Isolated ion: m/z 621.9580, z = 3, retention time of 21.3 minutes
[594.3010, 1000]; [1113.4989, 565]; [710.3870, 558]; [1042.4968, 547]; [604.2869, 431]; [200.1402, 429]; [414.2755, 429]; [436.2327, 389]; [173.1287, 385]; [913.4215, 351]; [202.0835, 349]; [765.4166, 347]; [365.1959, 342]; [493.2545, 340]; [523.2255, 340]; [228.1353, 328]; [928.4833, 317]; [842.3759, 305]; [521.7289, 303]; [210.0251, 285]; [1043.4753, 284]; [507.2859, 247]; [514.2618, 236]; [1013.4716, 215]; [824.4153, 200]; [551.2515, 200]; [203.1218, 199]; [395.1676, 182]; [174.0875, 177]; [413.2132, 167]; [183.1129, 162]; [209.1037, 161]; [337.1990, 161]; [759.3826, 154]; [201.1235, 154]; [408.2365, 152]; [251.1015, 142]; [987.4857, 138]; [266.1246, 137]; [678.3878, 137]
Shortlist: {"INTNDSMTYNPVTHEK": "90%"}
Mods: none
Explained intensity: 17%
Backbone bonds with an ion: 6 of 15
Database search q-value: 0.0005
Observed mass: 1862.852 Da
Residues the ladder does not order: I1-N2, T3-T8, P11-V12, H14-K16
Ion assignments:
710.3870	y6
200.1402	a2
228.1353	b2
514.2618	y4
824.4153	y7
413.2132	y3
987.4857	y8

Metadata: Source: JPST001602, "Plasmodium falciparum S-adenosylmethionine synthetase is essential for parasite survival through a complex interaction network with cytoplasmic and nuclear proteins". Sample details: organism: Plasmodium falciparum; strain: NF54; extract: streptavidin pull-down of biotinylated proteins; method: nanoLC-MS/MS Orbitrap Exploris 480 DDA positive mode. The digest was prepared with trypsin. The data were collected using HCD fragmentation.